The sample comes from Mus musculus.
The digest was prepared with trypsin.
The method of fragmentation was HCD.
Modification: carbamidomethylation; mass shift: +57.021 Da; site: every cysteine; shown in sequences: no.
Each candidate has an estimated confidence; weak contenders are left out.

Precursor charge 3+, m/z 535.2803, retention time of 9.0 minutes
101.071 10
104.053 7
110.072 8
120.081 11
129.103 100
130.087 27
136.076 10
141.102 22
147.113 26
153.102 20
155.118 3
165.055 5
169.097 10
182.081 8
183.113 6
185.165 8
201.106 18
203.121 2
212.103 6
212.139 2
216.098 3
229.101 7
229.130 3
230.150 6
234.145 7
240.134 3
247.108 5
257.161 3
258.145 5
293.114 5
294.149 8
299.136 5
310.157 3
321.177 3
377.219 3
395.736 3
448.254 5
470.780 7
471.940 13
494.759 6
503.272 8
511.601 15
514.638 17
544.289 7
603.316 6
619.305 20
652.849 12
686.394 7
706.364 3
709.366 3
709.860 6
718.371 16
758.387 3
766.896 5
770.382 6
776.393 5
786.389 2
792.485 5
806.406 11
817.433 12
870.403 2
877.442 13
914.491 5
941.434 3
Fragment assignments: Imm-M (104.053), y1-H2O+ (129.103), y1-NH3+ (130.087), a2+ (141.102), y1+ (147.113), b2+ (169.097), y2+ (234.145), int(PNS) (299.136), y6++ (310.157), y3+ (321.177), y14+++ (511.601), y11++ (603.316), y6+ (619.305), y12++ (652.849), y13-H2O++ (709.366), y13-NH3++ (709.860), y13++ (718.371), y14-NH3++ (758.387), y14++ (766.896)
First choice: APMVNRSTKPNSSSK, probability 99%
Modifications: none; Molecular formula: C65H114N22O23S; Calculated monoisotopic mass: 1602.8148 Da; Precursor error: +2.7 ppm; Explained intensity: 49%; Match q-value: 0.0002; Organism: Mus musculus; Precursor neutral mass: 1602.819 Da